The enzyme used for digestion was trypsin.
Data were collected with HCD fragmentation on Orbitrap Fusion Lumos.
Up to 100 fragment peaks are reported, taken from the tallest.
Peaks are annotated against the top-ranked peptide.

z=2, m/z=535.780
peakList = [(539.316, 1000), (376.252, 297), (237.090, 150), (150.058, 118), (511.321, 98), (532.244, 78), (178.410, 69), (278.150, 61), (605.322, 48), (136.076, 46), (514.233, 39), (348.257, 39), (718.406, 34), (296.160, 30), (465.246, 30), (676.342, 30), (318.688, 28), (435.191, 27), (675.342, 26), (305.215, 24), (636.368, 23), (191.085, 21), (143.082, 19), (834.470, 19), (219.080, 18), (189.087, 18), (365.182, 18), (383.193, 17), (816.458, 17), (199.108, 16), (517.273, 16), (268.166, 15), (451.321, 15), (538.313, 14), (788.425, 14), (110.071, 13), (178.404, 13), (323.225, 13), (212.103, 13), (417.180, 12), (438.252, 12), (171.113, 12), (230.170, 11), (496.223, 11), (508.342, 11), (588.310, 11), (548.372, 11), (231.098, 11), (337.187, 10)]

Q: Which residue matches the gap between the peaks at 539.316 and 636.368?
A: Delta = 97.052; match: proline (P) (residue mass 97.053).

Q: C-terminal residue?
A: M = methionine.

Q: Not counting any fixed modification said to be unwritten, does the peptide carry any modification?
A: Yes, the peptide is modified: a TMTpro tag on the N-terminus.

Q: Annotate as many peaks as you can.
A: 150.058 = y1+ +M, 237.090 = y2+ +S, 435.191 = y4+ +PT, 532.244 = y5+ +P, 376.252 = b1+ +[TMTpro]-A, 539.316 = b2+ +Y, 636.368 = b3+ +P, 834.470 = b5+ +PT, 219.080 = y2-H2O+, 417.180 = y4-H2O+, 514.233 = y5-H2O+, 816.458 = b5-H2O+, 348.257 = a1+, 511.321 = a2+, 171.113 = int. PT-CO, 189.087 = int. TS, 199.108 = int. PT, 278.150 = int. PPT-H2O, 296.160 = int. PPT, 383.193 = int. PPTS, 136.076 = imm Y, 305.215 = cleaved tag

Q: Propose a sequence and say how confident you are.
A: [TMTpro]-AYPPTSM (prob. 0.95)

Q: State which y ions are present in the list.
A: y1, y2, y4 and y5.